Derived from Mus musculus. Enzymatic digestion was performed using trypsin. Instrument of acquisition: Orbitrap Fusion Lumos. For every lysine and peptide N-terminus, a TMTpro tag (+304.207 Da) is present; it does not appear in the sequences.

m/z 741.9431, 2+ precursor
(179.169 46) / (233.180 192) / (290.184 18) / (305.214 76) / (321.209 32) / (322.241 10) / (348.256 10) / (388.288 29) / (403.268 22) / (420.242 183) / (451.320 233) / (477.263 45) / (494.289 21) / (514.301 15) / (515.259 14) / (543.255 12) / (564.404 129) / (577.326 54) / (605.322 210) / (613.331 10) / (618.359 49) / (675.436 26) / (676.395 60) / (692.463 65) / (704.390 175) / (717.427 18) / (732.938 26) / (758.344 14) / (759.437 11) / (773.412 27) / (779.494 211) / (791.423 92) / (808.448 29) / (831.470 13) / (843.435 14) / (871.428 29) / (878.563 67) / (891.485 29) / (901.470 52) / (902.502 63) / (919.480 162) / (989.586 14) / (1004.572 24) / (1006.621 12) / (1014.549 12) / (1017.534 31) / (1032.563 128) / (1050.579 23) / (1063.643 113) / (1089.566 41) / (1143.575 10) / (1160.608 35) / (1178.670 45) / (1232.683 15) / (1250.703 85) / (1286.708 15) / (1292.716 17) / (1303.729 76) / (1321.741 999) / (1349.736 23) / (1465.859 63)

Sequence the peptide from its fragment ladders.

With m/z 741.9431 and charge 2+, the precursor has a neutral mass of 1481.872 Da.

y series read C-terminus first; origin at water plus a proton (19.018):
y1 451.320: +432.302 = K(+304.21)
y2 564.404: +113.084 = L/I
y3 692.463: +128.059 = Q
y4 779.494: +87.031 = S
y5 878.563: +99.069 = V
y6 1006.621: +128.058 = Q
y7 1063.643: +57.022 = G
Spacing between the final y ion and MH+: 419.24 = perhaps D, after taking off the terminal +304.21

From the N-terminus, the b series, with one proton (1.007) as its origin:
b1 420.242: +419.235 = perhaps D, after taking off the terminal +304.21
b2 477.263: +57.021 = G
b3 605.322: +128.059 = Q
b4 704.390: +99.068 = V
b5 791.423: +87.033 = S
b6 919.480: +128.057 = Q
b7 1032.563: +113.083 = L/I
Interval from the last b ion to the full peptide (MH+ less H2O): 432.31 = K(+304.21)

Putting the steps together: <gap 419.235>GQVSQLK. This is not a full sequence. Each L may be isoleucine.

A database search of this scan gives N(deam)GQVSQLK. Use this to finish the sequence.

The gap of 419.235 is (tmtpro)-N(deam), calculated 419.234.
Total: 1481.870 Da calculated, 1481.872 Da from the precursor.

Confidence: 0.99
Assigned peaks:
- 305.214: intact tag
- 420.242: b1
- 451.320: y1
- 477.263: b2
- 564.404: y2
- 577.326: a3
- 605.322: b3
- 675.436: y3-NH3
- 676.395: a4
- 692.463: y3
- 704.390: b4
- 732.938: precursor-H2O++
- 773.412: b5-H2O
- 779.494: y4
- 791.423: b5
- 878.563: y5
- 891.485: a6
- 901.470: b6-H2O
- 919.480: b6
- 989.586: y6-NH3
- 1004.572: a7
- 1006.621: y6
- 1014.549: b7-H2O
- 1032.563: b7
- 1063.643: y7